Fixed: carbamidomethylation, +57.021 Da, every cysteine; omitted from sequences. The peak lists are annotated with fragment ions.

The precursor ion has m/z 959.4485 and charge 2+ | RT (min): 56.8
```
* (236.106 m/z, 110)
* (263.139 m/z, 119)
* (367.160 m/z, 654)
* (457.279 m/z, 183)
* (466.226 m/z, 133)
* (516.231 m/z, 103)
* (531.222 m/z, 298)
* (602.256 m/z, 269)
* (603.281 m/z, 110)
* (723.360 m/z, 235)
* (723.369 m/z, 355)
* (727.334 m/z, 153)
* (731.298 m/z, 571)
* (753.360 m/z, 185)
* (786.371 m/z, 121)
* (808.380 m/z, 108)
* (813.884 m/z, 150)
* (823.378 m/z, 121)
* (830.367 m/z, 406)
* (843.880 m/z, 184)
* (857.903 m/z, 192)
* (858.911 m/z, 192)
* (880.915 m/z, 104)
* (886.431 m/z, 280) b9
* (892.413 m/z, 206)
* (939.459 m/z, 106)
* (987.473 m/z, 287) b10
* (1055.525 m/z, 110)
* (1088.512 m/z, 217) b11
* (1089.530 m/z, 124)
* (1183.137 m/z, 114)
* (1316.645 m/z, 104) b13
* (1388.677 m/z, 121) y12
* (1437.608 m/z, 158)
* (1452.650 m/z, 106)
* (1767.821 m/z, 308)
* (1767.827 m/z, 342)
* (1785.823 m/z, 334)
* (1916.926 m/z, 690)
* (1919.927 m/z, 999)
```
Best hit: EVVDSGEGITTVEYEYK - highly likely, 90%
Theoretical neutral mass: 1916.8891 Da | Precursor error: -3.5 ppm | Bonds covered: 5 of 16 | From protein: DUF4595 domain-containing protein (SAMN05444388_101745, A0A1M5H8L4) | Protein positions: 230-246 | Protein's organism: Flavobacterium johnsoniae | Order not shown by the fragments: E1-S5, G6-I9, V12-E13, Y14-K17

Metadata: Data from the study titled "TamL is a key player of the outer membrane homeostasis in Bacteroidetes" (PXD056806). The analysed material came from Flavobacterium johnsoniae. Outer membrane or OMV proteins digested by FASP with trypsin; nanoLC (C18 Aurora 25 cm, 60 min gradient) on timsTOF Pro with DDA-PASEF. Conditions of this sample: medium: CYE medium. Digestion was done with trypsin. Instrument used: timsTOF Pro.